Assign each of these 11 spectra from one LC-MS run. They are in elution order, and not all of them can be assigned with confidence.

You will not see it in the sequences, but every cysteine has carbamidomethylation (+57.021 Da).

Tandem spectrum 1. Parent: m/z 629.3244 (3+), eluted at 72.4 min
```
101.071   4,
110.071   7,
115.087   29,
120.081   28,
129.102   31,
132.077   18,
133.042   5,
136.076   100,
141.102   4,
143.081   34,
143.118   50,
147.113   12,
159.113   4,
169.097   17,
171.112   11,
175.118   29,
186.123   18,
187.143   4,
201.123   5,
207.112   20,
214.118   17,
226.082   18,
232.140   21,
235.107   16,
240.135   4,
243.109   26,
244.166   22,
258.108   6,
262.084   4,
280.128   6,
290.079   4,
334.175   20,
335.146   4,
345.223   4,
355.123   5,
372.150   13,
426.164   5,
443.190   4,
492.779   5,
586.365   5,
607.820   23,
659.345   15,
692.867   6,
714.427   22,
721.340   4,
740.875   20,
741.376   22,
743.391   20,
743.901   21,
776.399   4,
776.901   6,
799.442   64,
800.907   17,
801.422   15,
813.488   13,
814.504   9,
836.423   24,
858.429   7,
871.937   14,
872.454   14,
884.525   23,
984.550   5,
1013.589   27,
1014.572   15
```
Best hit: AAAADTGLPVGECEVLRR as its M+1 isotope - very likely
From protein: Separin (Espl1, P60330); Protein positions: 1515-1532; Taxon: Mus musculus; Order taken from the database: G7-L8, P9-R17
Fragment assignments:
```
101.071   4 <?>,
110.071   7 <?>,
115.087   29 <a2>,
120.081   28 <?>,
129.102   31 <?>,
132.077   18 <?>,
133.042   5 <immonium C(cam)>,
136.076   100 <?>,
141.102   4 <?>,
143.081   34 <b2>,
143.118   50 <?>,
147.113   12 <?>,
159.113   4 <?>,
169.097   17 <?>,
171.112   11 <?>,
175.118   29 <y1>,
186.123   18 <a3>,
187.143   4 <?>,
201.123   5 <?>,
207.112   20 <?>,
214.118   17 <b3>,
226.082   18 <?>,
232.140   21 <?>,
235.107   16 <?>,
240.135   4 <?>,
243.109   26 <?>,
244.166   22 <?>,
258.108   6 <internal AAD>,
262.084   4 <?>,
280.128   6 <?>,
290.079   4 <?>,
334.175   20 <?>,
335.146   4 <?>,
345.223   4 <?>,
355.123   5 <?>,
372.150   13 <?>,
426.164   5 <?>,
443.190   4 <?>,
492.779   5 <?>,
586.365   5 <?>,
607.820   23 <y10 2+>,
659.345   15 <?>,
692.867   6 <y12 2+>,
714.427   22 <?>,
721.340   4 <?>,
740.875   20 <?>,
741.376   22 <?>,
743.391   20 <y13 2+>,
743.901   21 <?>,
776.399   4 <?>,
776.901   6 <?>,
799.442   64 <?>,
800.907   17 <y14 2+>,
801.422   15 <?>,
813.488   13 <?>,
814.504   9 <?>,
836.423   24 <y15 2+>,
858.429   7 <?>,
871.937   14 <y16 2+>,
872.454   14 <?>,
884.525   23 <?>,
984.550   5 <?>,
1013.589   27 <?>,
1014.572   15 <?>
```

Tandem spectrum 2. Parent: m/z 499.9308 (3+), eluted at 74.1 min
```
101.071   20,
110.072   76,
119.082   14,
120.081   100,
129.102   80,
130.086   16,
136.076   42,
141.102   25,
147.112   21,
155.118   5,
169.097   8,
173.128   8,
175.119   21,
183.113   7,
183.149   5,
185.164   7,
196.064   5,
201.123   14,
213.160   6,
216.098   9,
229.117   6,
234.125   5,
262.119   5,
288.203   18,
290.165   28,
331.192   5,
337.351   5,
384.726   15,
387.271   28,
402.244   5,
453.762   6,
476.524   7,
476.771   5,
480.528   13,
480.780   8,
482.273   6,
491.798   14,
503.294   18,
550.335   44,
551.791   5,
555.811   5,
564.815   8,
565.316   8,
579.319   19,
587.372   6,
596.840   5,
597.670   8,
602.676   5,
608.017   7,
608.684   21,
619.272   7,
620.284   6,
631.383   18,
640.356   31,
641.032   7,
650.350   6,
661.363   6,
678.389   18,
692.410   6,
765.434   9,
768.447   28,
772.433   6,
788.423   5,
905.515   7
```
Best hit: LKDM[Oxidation]DLSQYVIR as its M+1 isotope - near certain
From protein: RNA cytidine acetyltransferase (Nat10, Q8K224); Protein positions: 955-966; Taxon: Mus musculus; Order taken from the database: L1-D5, L6-S7
Fragment assignments:
```
101.071   20 <immonium Q>,
110.072   76 <?>,
119.082   14 <?>,
120.081   100 <?>,
129.102   80 <?>,
130.086   16 <?>,
136.076   42 <immonium Y>,
141.102   25 <?>,
147.112   21 <?>,
155.118   5 <?>,
169.097   8 <?>,
173.128   8 <?>,
175.119   21 <y1>,
183.113   7 <?>,
183.149   5 <?>,
185.164   7 <?>,
196.064   5 <?>,
201.123   14 <?>,
213.160   6 <?>,
216.098   9 <?>,
229.117   6 <?>,
234.125   5 <?>,
262.119   5 <?>,
288.203   18 <y2>,
290.165   28 <?>,
331.192   5 <?>,
337.351   5 <?>,
384.726   15 <?>,
387.271   28 <y3>,
402.244   5 <?>,
453.762   6 <?>,
476.524   7 <?>,
476.771   5 <?>,
480.528   13 <?>,
480.780   8 <?>,
482.273   6 <?>,
491.798   14 <?>,
503.294   18 <?>,
550.335   44 <y4>,
551.791   5 <?>,
555.811   5 <?>,
564.815   8 <?>,
565.316   8 <?>,
579.319   19 <?>,
587.372   6 <?>,
596.840   5 <?>,
597.670   8 <?>,
602.676   5 <?>,
608.017   7 <?>,
608.684   21 <?>,
619.272   7 <b5>,
620.284   6 <?>,
631.383   18 <?>,
640.356   31 <?>,
641.032   7 <?>,
650.350   6 <?>,
661.363   6 <y5-NH3>,
678.389   18 <y5>,
692.410   6 <?>,
765.434   9 <?>,
768.447   28 <?>,
772.433   6 <?>,
788.423   5 <?>,
905.515   7 <?>
```

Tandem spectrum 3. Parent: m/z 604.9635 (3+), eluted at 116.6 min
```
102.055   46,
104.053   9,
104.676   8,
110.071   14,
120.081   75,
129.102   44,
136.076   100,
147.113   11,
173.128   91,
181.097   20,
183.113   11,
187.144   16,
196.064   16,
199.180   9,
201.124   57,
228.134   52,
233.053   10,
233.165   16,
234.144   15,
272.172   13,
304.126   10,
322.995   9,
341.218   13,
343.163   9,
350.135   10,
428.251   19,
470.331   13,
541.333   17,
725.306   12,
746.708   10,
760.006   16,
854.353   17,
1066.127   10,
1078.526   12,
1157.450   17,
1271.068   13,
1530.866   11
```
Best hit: SLLNLLSSEEDDFNSK as its M+2 isotope - near certain
From protein: Fanconi anemia group I protein homolog (Fanci, Q8K368); Protein positions: 961-976; Taxon: Mus musculus; Order taken from the database: S1-L2, L3-N4, S7-E9, D11-N14
Fragment assignments:
```
102.055   46 <immonium E>,
104.053   9 <?>,
104.676   8 <?>,
110.071   14 <?>,
120.081   75 <immonium F>,
129.102   44 <y1-H2O>,
136.076   100 <?>,
147.113   11 <y1>,
173.128   91 <a2>,
181.097   20 <?>,
183.113   11 <b2-H2O>,
187.144   16 <?>,
196.064   16 <?>,
199.180   9 <?>,
201.124   57 <b2>,
228.134   52 <internal LN>,
233.053   10 <?>,
233.165   16 <?>,
234.144   15 <y2>,
272.172   13 <?>,
304.126   10 <?>,
322.995   9 <?>,
341.218   13 <internal LLN>,
343.163   9 <?>,
350.135   10 <?>,
428.251   19 <b4>,
470.331   13 <?>,
541.333   17 <b5>,
725.306   12 <y6>,
746.708   10 <?>,
760.006   16 <?>,
854.353   17 <y7>,
1066.127   10 <?>,
1078.526   12 <?>,
1157.450   17 <y10>,
1271.068   13 <?>,
1530.866   11 <?>
```

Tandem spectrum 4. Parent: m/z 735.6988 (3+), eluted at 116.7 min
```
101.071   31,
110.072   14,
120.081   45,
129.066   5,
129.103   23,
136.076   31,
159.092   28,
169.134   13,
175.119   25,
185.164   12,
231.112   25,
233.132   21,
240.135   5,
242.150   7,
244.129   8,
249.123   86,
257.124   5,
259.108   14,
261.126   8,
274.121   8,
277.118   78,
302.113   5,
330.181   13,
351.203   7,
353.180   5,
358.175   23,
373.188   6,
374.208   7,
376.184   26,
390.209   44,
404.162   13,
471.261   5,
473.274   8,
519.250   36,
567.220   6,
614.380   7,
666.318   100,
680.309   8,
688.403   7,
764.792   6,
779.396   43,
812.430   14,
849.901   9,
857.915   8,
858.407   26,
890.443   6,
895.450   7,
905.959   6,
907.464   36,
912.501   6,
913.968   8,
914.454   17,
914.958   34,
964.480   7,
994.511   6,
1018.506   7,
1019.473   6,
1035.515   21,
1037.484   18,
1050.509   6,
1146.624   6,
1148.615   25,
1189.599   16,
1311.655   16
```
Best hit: EFVLCDKYLQQIFESQR as its M+2 isotope - near certain
From protein: SWI/SNF-related matrix-associated actin-dependent regulator of chromatin subfamily D member 1 (Smarcd1, Q61466); Protein positions: 335-351; Taxon: Mus musculus; Order taken from the database: E1-F2, C5-K7, S15-Q16
Fragment assignments:
```
101.071   31 <immonium Q>,
110.072   14 <?>,
120.081   45 <immonium F>,
129.066   5 <?>,
129.103   23 <?>,
136.076   31 <immonium Y>,
159.092   28 <?>,
169.134   13 <?>,
175.119   25 <y1>,
185.164   12 <?>,
231.112   25 <?>,
233.132   21 <?>,
240.135   5 <?>,
242.150   7 <internal LQ>,
244.129   8 <internal DK>,
249.123   86 <a2>,
257.124   5 <internal QQ>,
259.108   14 <b2-H2O>,
261.126   8 <?>,
274.121   8 <internal LC>,
277.118   78 <b2>,
302.113   5 <?>,
330.181   13 <?>,
351.203   7 <?>,
353.180   5 <?>,
358.175   23 <b3-H2O>,
373.188   6 <y3-NH3>,
374.208   7 <?>,
376.184   26 <b3>,
390.209   44 <y3>,
404.162   13 <?>,
471.261   5 <b4-H2O>,
473.274   8 <?>,
519.250   36 <y4>,
567.220   6 <internal CDKY>,
614.380   7 <?>,
666.318   100 <y5>,
680.309   8 <?>,
688.403   7 <?>,
764.792   6 <?>,
779.396   43 <y6>,
812.430   14 <?>,
849.901   9 <?>,
857.915   8 <y13 2+>,
858.407   26 <?>,
890.443   6 <y7-NH3>,
895.450   7 <?>,
905.959   6 <y14-NH3 2+>,
907.464   36 <y7>,
912.501   6 <?>,
913.968   8 <?>,
914.454   17 <y14 2+>,
914.958   34 <y14 2+ M+1>,
964.480   7 <?>,
994.511   6 <?>,
1018.506   7 <y8-NH3>,
1019.473   6 <?>,
1035.515   21 <y8>,
1037.484   18 <b8-H2O>,
1050.509   6 <?>,
1146.624   6 <?>,
1148.615   25 <y9>,
1189.599   16 <?>,
1311.655   16 <y10>
```

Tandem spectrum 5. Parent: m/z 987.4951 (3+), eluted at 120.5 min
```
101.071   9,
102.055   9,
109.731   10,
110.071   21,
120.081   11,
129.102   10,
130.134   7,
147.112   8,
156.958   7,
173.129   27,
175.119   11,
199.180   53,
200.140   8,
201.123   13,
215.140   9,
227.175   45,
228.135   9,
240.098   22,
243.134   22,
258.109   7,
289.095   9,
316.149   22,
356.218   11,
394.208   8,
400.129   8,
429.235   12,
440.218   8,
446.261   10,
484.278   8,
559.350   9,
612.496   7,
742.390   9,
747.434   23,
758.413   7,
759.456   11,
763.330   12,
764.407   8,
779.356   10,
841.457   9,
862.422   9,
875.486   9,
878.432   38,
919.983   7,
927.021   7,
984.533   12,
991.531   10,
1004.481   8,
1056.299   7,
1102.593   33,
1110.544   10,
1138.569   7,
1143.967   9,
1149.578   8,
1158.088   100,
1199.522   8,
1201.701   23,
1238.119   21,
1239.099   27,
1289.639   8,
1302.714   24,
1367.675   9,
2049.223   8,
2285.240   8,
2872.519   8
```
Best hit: LLEQCPPAQLHGPLDALTQLGNCAWR as its M+2 isotope - very likely
From protein: DNA-directed RNA polymerase, mitochondrial (Polrmt, Q8BKF1); Protein positions: 654-679; Taxon: Mus musculus; Order taken from the database: P6-D15, A16-T18, Q19-L20, G21-W25
Fragment assignments:
```
101.071   9 <immonium Q>,
102.055   9 <immonium E>,
109.731   10 <?>,
110.071   21 <immonium H>,
120.081   11 <?>,
129.102   10 <?>,
130.134   7 <?>,
147.112   8 <?>,
156.958   7 <?>,
173.129   27 <?>,
175.119   11 <y1>,
199.180   53 <a2>,
200.140   8 <?>,
201.123   13 <?>,
215.140   9 <?>,
227.175   45 <b2>,
228.135   9 <?>,
240.098   22 <?>,
243.134   22 <?>,
258.109   7 <?>,
289.095   9 <?>,
316.149   22 <?>,
356.218   11 <b3>,
394.208   8 <internal PPAQ>,
400.129   8 <?>,
429.235   12 <?>,
440.218   8 <?>,
446.261   10 <?>,
484.278   8 <b4>,
559.350   9 <?>,
612.496   7 <?>,
742.390   9 <?>,
747.434   23 <?>,
758.413   7 <?>,
759.456   11 <?>,
763.330   12 <y6>,
764.407   8 <?>,
779.356   10 <?>,
841.457   9 <?>,
862.422   9 <b16-NH3 2+>,
875.486   9 <?>,
878.432   38 <?>,
919.983   7 <?>,
927.021   7 <?>,
984.533   12 <?>,
991.531   10 <?>,
1004.481   8 <y8>,
1056.299   7 <?>,
1102.593   33 <?>,
1110.544   10 <?>,
1138.569   7 <?>,
1143.967   9 <?>,
1149.578   8 <y21-NH3 2+>,
1158.088   100 <y21 2+>,
1199.522   8 <?>,
1201.701   23 <?>,
1238.119   21 <?>,
1239.099   27 <?>,
1289.639   8 <y11>,
1302.714   24 <?>,
1367.675   9 <?>,
2049.223   8 <?>,
2285.240   8 <?>,
2872.519   8 <?>
```

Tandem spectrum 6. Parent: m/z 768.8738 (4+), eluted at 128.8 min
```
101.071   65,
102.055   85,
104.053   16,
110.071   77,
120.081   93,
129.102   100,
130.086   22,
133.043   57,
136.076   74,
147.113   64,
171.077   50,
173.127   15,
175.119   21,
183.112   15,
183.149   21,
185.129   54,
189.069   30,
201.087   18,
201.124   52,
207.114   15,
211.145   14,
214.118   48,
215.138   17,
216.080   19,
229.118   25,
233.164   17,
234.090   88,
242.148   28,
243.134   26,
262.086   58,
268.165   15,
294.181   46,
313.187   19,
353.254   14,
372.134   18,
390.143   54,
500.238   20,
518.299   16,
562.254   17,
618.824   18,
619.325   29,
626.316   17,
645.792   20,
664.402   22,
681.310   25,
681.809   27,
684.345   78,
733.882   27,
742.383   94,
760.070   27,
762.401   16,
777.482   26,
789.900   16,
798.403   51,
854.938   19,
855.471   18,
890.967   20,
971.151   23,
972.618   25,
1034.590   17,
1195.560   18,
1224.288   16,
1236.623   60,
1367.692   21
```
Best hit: CTQALYHSSIEALEVMSDQELKELFK as its M+3 isotope - very likely
From protein: Tyrosine--tRNA ligase, mitochondrial (Yars2, Q8BYL4); Protein positions: 364-389; Taxon: Mus musculus; Order taken from the database: C1-T2, A4-E11, S17-D18, Q19-E20, K22-L24
Fragment assignments:
```
101.071   65 <immonium Q>,
102.055   85 <immonium E>,
104.053   16 <immonium M>,
110.071   77 <immonium H>,
120.081   93 <immonium F>,
129.102   100 <y1-H2O>,
130.086   22 <y1-NH3>,
133.043   57 <a1>,
136.076   74 <immonium Y>,
147.113   64 <y1>,
171.077   50 <?>,
173.127   15 <internal SI-CO>,
175.119   21 <?>,
183.112   15 <internal SI-H2O>,
183.149   21 <?>,
185.129   54 <internal AL>,
189.069   30 <?>,
201.087   18 <internal EA>,
201.124   52 <internal SI>,
207.114   15 <?>,
211.145   14 <?>,
214.118   48 <?>,
215.138   17 <internal IE-CO>,
216.080   19 <?>,
229.118   25 <internal EV>,
233.164   17 <?>,
234.090   88 <a2>,
242.148   28 <?>,
243.134   26 <internal IE>,
262.086   58 <b2>,
268.165   15 <?>,
294.181   46 <y2>,
313.187   19 <internal QAL>,
353.254   14 <?>,
372.134   18 <b3-H2O>,
390.143   54 <b3>,
500.238   20 <?>,
518.299   16 <y4-H2O>,
562.254   17 <?>,
618.824   18 <y10 2+>,
619.325   29 <y10 2+ M+1>,
626.316   17 <?>,
645.792   20 <b11 2+>,
664.402   22 <y5>,
681.310   25 <b12 2+>,
681.809   27 <b12 2+ M+1>,
684.345   78 <y11 2+>,
733.882   27 <y12 2+>,
742.383   94 <?>,
760.070   27 <?>,
762.401   16 <?>,
777.482   26 <y6>,
789.900   16 <?>,
798.403   51 <y13 2+>,
854.938   19 <y14 2+>,
855.471   18 <?>,
890.967   20 <?>,
971.151   23 <?>,
972.618   25 <?>,
1034.590   17 <y8>,
1195.560   18 <?>,
1224.288   16 <?>,
1236.623   60 <?>,
1367.692   21 <y11>
```

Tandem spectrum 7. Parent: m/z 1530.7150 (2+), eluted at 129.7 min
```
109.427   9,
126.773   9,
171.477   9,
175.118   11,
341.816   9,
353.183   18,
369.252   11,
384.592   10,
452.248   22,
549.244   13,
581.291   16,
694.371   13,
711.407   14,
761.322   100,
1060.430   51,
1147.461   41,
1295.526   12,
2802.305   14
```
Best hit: QQLVELVAEQADLEQAFSPSDPDCVDR as its M+1 isotope - toss-up
Fragment assignments:
```
109.427   9 <?>,
126.773   9 <?>,
171.477   9 <?>,
175.118   11 <y1>,
341.816   9 <?>,
353.183   18 <b3-NH3>,
369.252   11 <?>,
384.592   10 <?>,
452.248   22 <b4-NH3>,
549.244   13 <y4>,
581.291   16 <b5-NH3>,
694.371   13 <b6-NH3>,
711.407   14 <b6>,
761.322   100 <y6>,
1060.430   51 <y9>,
1147.461   41 <y10>,
1295.526   12 <?>,
2802.305   14 <?>
```

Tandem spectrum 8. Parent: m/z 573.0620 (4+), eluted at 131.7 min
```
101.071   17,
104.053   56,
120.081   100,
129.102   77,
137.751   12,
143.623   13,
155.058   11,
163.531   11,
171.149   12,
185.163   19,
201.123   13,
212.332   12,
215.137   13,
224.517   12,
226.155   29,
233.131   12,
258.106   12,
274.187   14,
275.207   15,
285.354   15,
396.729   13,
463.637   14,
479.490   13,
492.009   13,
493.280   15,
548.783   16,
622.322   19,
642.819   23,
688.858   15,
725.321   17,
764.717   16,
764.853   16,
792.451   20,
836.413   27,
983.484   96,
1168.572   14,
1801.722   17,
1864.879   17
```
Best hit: LPKPVQELVGMIFDVESMKK as its M+1 isotope - very likely
From protein: Poly [ADP-ribose] polymerase (Parp1, Q921K2); Protein positions: 665-684; Taxon: Mus musculus; Order taken from the database: L1-E7, L8-V9, G10-M11, D14-V15, S17-M18
Fragment assignments:
```
101.071   17 <immonium Q>,
104.053   56 <immonium M>,
120.081   100 <immonium F>,
129.102   77 <y1-H2O>,
137.751   12 <?>,
143.623   13 <?>,
155.058   11 <?>,
163.531   11 <?>,
171.149   12 <?>,
185.163   19 <?>,
201.123   13 <?>,
212.332   12 <?>,
215.137   13 <?>,
224.517   12 <?>,
226.155   29 <internal PK>,
233.131   12 <?>,
258.106   12 <internal QE>,
274.187   14 <?>,
275.207   15 <y2>,
285.354   15 <?>,
396.729   13 <b7 2+>,
463.637   14 <?>,
479.490   13 <?>,
492.009   13 <?>,
493.280   15 <y4>,
548.783   16 <y9 2+>,
622.322   19 <y5>,
642.819   23 <y11 2+>,
688.858   15 <?>,
725.321   17 <?>,
764.717   16 <?>,
764.853   16 <?>,
792.451   20 <b7>,
836.413   27 <y7>,
983.484   96 <y8>,
1168.572   14 <?>,
1801.722   17 <?>,
1864.879   17 <?>
```

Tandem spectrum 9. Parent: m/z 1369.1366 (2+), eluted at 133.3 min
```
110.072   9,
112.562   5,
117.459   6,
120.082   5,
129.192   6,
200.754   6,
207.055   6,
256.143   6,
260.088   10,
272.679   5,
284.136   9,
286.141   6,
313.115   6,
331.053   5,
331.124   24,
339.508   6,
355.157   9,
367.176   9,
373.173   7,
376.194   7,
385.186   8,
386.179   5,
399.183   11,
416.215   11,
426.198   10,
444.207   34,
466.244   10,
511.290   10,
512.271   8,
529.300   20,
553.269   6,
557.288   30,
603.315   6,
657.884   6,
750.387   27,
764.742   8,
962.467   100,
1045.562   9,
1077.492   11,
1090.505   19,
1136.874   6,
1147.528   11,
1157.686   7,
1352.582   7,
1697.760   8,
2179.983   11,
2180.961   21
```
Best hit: ASGDLIPWTVSEQFQ[Deamidated]DPDFGGLSGGR - toss-up or ASGDLIPWTVSEQ[Deamidated]FQDPDFGGLSGGR - long shot or ASGDLIPWTVSEQFQDPDFGGLSGGR as its M+1 isotope - long shot
From protein: RNA cytidine acetyltransferase (Nat10, Q8K224); Protein positions: 600-625; Taxon: Mus musculus
Fragment assignments, taking the likeliest candidate:
```
110.072   9 <?>,
112.562   5 <?>,
117.459   6 <?>,
120.082   5 <immonium F>,
129.192   6 <?>,
200.754   6 <?>,
207.055   6 <?>,
256.143   6 <internal PW-CO>,
260.088   10 <internal SGD>,
272.679   5 <?>,
284.136   9 <internal PW>,
286.141   6 <internal GDL>,
313.115   6 <b4-H2O>,
331.053   5 <?>,
331.124   24 <b4>,
339.508   6 <?>,
355.157   9 <?>,
367.176   9 <internal PWT-H2O>,
373.173   7 <internal SGDL>,
376.194   7 <y4>,
385.186   8 <internal PWT>,
386.179   5 <?>,
399.183   11 <?>,
416.215   11 <a5>,
426.198   10 <b5-H2O>,
444.207   34 <b5>,
466.244   10 <?>,
511.290   10 <?>,
512.271   8 <?>,
529.300   20 <a6>,
553.269   6 <?>,
557.288   30 <b6>,
603.315   6 <y7>,
657.884   6 <?>,
750.387   27 <y8>,
764.742   8 <?>,
962.467   100 <y10>,
1045.562   9 <?>,
1077.492   11 <y11>,
1090.505   19 <?>,
1136.874   6 <?>,
1147.528   11 <y21 2+>,
1157.686   7 <?>,
1352.582   7 <?>,
1697.760   8 <?>,
2179.983   11 <?>,
2180.961   21 <y20>
```

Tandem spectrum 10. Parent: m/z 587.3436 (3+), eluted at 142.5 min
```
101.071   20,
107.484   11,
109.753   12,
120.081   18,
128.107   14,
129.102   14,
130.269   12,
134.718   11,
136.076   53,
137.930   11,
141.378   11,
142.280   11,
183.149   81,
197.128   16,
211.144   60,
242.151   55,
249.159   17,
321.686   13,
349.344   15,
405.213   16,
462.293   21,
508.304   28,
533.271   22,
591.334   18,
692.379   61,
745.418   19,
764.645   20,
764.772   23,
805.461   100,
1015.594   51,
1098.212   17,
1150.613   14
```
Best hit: GALQYLVPILTQ[Deamidated]TLTK - very likely
From protein: Importin subunit beta-1 (Kpnb1, P70168); Protein positions: 317-332; Taxon: Mus musculus; Order taken from the database: G1-L3, Q4-Y5, L6-V7, P8-I9, T13-K16
Fragment assignments:
```
101.071   20 <a2>,
107.484   11 <?>,
109.753   12 <?>,
120.081   18 <?>,
128.107   14 <?>,
129.102   14 <y1-H2O>,
130.269   12 <?>,
134.718   11 <?>,
136.076   53 <immonium Y>,
137.930   11 <?>,
141.378   11 <?>,
142.280   11 <?>,
183.149   81 <internal PI-CO>,
197.128   16 <internal VP>,
211.144   60 <internal PI>,
242.151   55 <b3>,
249.159   17 <?>,
321.686   13 <?>,
349.344   15 <?>,
405.213   16 <internal LQY>,
462.293   21 <y4>,
508.304   28 <y9 2+>,
533.271   22 <b5>,
591.334   18 <y5>,
692.379   61 <y6>,
745.418   19 <b7>,
764.645   20 <?>,
764.772   23 <?>,
805.461   100 <y7>,
1015.594   51 <y9>,
1098.212   17 <?>,
1150.613   14 <?>
```

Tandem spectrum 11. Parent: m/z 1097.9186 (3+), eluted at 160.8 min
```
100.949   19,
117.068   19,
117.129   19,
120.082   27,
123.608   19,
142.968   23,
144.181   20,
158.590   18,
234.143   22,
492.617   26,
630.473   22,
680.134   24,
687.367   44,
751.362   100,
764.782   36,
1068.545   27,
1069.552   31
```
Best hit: LVDAALQDLEPQQLLLFVQSFGIPVSSM[Oxidation]SK as its M+2 isotope - toss-up
Fragment assignments:
```
100.949   19 <?>,
117.068   19 <?>,
117.129   19 <?>,
120.082   27 <immonium F>,
123.608   19 <?>,
142.968   23 <?>,
144.181   20 <?>,
158.590   18 <?>,
234.143   22 <y2>,
492.617   26 <?>,
630.473   22 <?>,
680.134   24 <?>,
687.367   44 <y7-CH4SO>,
751.362   100 <y7>,
764.782   36 <?>,
1068.545   27 <b10>,
1069.552   31 <b10 M+1>
```

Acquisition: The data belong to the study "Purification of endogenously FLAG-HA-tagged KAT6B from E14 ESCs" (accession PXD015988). The sample was sourced from Mus musculus. Proteins were proteolysed with trypsin. Measured on Orbitrap Fusion Lumos (HCD).